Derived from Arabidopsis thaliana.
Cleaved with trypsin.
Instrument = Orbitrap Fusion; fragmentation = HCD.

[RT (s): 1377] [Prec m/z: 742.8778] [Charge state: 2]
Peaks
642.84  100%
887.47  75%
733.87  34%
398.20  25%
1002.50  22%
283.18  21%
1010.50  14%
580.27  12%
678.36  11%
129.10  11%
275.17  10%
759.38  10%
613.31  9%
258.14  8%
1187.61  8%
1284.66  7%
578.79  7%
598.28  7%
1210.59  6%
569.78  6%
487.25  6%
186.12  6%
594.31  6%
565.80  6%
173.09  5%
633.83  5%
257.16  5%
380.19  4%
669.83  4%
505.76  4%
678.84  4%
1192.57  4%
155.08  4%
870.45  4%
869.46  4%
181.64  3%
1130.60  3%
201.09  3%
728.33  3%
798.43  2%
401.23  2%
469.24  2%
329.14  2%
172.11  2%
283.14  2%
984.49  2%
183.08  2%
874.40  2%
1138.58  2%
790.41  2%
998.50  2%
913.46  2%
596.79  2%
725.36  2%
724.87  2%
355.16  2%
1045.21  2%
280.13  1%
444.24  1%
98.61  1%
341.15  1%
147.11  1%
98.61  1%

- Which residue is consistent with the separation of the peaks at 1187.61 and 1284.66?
  That is a gap of 97.05, so it matches proline (P) (residue mass 97.05).

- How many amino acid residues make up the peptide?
  Peptide length = 13 residues.

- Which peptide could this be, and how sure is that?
  #1 EAPGKDPFRPDQK (0.99)

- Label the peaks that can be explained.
  129.10 = y1-H2O; 147.11 = y1; 155.08 = PG internal; 173.09 = a2; 183.08 = b2-H2O; 186.12 = GK internal; 201.09 = b2; 257.16 = y2-H2O; 258.14 = y2-NH3; 275.17 = y2; 280.13 = b3-H2O; 283.18 = PGK internal; 341.15 = PDQ internal; 355.16 = b4; 398.20 = PGKD internal; 401.23 = PFR internal; 444.24 = y7++; 469.24 = y4-H2O; 487.25 = y4; 565.80 = y9++; 580.27 = b6-H2O; 594.31 = y10++; 596.79 = b11-H2O++; 598.28 = b6; 613.31 = PFRPD internal; 633.83 = y11-H2O++; 642.84 = y11++; 669.83 = b12++; 678.36 = y12++; 733.87 = p-H2O++; 869.46 = y7-H2O; 870.45 = y7-NH3; 887.47 = y7; 984.49 = y8-H2O; 998.50 = b9; 1002.50 = y8; 1130.60 = y9; 1187.61 = y10; 1192.57 = b11-H2O; 1210.59 = b11; 1284.66 = y11

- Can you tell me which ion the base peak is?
  That peak, m/z 642.84, is y11++: the last 11 residues (PGKDPFRPDQK), charge 2+.